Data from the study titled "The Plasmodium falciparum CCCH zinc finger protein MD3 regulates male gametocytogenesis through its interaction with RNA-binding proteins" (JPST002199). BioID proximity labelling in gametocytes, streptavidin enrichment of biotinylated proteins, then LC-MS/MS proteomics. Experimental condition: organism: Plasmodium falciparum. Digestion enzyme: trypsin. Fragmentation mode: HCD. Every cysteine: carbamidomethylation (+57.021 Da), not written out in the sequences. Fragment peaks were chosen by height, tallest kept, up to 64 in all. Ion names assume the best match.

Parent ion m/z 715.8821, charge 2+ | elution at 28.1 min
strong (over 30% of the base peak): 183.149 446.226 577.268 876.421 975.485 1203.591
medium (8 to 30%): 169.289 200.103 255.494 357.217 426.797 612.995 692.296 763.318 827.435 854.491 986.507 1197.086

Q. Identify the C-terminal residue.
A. K, lysine.

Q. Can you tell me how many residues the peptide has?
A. Length: 13 residues.

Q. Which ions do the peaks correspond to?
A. 446.23 y4, 577.27 y5, 692.30 y6, 763.32 y7, 876.42 y8, 975.49 y9, 1203.59 y11, 357.22 b3, 854.49 b8

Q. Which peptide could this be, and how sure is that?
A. KVEVVLADMPSDK
Confidence in the match: very high
Other candidates: none

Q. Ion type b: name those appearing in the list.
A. b3 and b8.

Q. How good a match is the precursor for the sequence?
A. Calculated m/z: 715.8816; error: +0.7 ppm.

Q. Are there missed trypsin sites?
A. 1 altogether: after K1.

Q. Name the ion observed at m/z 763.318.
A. The m/z 763.318 peak is y7, meaning the last 7 residues (ADMPSDK), charge 1+.